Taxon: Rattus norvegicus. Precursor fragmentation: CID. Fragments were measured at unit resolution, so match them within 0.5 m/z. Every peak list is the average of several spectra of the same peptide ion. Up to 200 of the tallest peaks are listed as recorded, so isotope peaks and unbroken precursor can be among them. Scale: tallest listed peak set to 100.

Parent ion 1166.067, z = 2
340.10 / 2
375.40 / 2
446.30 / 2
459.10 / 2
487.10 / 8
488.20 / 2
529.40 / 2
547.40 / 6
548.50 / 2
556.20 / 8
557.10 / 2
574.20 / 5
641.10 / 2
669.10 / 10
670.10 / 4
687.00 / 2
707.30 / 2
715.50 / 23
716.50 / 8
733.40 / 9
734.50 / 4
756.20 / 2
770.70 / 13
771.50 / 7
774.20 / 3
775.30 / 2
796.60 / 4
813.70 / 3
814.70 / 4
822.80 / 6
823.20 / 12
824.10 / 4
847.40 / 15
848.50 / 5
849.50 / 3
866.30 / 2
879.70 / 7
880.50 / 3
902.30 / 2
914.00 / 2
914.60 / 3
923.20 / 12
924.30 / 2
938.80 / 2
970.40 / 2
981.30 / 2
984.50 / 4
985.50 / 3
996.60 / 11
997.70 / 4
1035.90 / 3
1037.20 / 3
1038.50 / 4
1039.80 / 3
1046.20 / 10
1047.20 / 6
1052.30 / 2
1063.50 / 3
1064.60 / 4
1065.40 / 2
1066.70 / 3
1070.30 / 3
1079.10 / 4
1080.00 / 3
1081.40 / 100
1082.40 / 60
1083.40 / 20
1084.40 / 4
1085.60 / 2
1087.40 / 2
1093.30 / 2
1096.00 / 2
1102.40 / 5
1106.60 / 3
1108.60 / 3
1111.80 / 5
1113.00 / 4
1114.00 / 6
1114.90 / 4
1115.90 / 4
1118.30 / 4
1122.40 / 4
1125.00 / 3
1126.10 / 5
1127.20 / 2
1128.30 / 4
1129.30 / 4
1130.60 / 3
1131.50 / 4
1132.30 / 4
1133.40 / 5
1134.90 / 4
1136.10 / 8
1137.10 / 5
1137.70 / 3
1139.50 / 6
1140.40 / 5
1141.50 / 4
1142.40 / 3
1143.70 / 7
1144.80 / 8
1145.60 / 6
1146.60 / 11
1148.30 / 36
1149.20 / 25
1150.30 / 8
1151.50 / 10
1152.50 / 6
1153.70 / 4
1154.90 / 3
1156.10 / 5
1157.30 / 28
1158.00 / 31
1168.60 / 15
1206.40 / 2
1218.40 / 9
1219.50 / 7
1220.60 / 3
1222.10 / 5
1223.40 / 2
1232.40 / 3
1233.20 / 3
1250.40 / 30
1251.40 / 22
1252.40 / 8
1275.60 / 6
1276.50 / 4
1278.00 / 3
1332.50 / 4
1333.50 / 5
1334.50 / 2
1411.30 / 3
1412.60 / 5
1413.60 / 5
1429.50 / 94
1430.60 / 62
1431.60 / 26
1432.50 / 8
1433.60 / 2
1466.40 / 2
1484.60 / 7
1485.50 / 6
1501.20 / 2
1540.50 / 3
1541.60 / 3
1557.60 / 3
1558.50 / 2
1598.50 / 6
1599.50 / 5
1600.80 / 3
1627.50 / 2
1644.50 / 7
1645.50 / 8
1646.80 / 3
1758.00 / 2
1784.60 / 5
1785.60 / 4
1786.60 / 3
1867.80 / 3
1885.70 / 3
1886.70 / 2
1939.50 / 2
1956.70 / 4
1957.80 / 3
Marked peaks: 446.30 y4, 733.40 y6 +WT, 847.40 y7 +N, 984.50 y8 +H, 1081.40 y9 +P, 1218.40 y10 +H, 1275.60 y11 +G, 1332.50 y12 +G, 1429.50 y13 +P, 715.50 y13(2+), 1557.60 y14 +Q, 823.20 y15(2+) +S, 923.20 y17(2+) +SL, 996.60 y18(2+) +F, 1046.20 y19(2+) +V, 340.10 b3 +Q(-17.03)EV, 487.10 b4 +F, 574.20 b5 +S, 774.20 b7 +LS, 902.30 b8 +Q, 1250.40 b12, 1484.60 b14 +PH, 1598.50 b15 +N, 1784.60 b16 +W, 1885.70 b17 +T, 1956.70 b18 +A, 1063.50 y9-H2O, 556.20 b5-H2O, 669.10 b6-H2O, 756.20 b7-H2O, 981.30 b9-H2O, 1232.40 b12-H2O, 1867.80 b17-H2O, 459.10 a4, 1158.00 precursor-NH3(2+), 488.20 b4 isotope, 734.50 y6 isotope, 848.50 y7 isotope, 1082.40 y9 isotope, 1219.50 y10 isotope, 1251.40 b12 isotope, 1276.50 y11 isotope, 1430.60 y13 isotope, 1485.50 b14 isotope, 1558.50 y14 isotope, 1599.50 b15 isotope, 1785.60 b16 isotope, 1886.70 b17 isotope, 1957.80 b18 isotope
Matches:
  Q(-17.03)EVFSLSQPGGHPHNWTAISR | 99%
Modifications: cyclisation to pyroglutamate on Q1 | Chemical formula: C104H151N31O31 | Calculated monoisotopic mass: 2330.1192 Da | Share of listed intensity explained: 52% | Bonds covered: 17 of 20 | Protein: Nucleoporin NDC1 (Ndc1, Q6AXN4) | Stretches of unproven order: Q1-E2, I19-R21